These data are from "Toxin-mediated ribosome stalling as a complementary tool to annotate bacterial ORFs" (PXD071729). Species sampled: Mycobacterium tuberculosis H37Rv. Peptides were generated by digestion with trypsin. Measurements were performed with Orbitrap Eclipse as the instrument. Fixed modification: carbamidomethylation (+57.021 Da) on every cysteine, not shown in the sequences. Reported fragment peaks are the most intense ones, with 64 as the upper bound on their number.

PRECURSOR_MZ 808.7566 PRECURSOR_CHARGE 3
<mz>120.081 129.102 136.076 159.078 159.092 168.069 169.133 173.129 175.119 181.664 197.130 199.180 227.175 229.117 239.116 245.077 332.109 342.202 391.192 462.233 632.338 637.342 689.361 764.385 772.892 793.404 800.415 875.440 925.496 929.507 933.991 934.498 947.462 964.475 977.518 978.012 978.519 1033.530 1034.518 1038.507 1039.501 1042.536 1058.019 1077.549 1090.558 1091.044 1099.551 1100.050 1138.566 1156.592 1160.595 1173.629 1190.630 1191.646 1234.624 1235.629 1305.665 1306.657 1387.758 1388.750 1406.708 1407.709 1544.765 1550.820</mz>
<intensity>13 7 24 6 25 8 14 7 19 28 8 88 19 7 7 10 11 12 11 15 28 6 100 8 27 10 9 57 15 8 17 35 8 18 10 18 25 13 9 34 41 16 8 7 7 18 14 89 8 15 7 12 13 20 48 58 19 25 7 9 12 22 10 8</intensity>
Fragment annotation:
- y1 +R, 175.119
- y3 +SE, 391.192
- y4 +A, 462.233
- y6 +GI, 632.338
- y7 +G, 689.361
- y8 +W, 875.440
- y9 +Y, 1038.507
- y11 +PV, 1234.624
- y12 +A, 1305.665
- y13 +T, 1406.708
- y17(2+), 933.991
- y18(2+) +S, 977.518
- y20(2+) +DE, 1099.551
- b2 +LL, 227.175
- b3 +D, 342.202
- b11, 1190.630
- y19-NH3(2+), 1033.530
- y20-H2O(2+), 1090.558
- y20-NH3(2+), 1091.044
- a2, 199.180
- int AS, 159.078
- int PV-CO, 169.133
- int PV, 197.130
- int LD, 229.117
- int HT, 239.116
- int DE, 245.077
- int DES, 332.109
- immonium Y, 136.076
- immonium W, 159.092
- y17(2+) isotope, 934.498
- y18(2+) isotope, 978.012
- y18(2+) 2nd isotope, 978.519
- y9 isotope, 1039.501
- y11 isotope, 1235.629
- y12 isotope, 1306.657
Call: LLDESPLLHTAPVYWGGIASER
Estimated probability: 99%
Modified residues: none; Monoisotopic mass: 2423.2485 Da; Error: -0.2 ppm; Intensity explained: 67%; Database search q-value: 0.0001; Species: Mycobacterium tuberculosis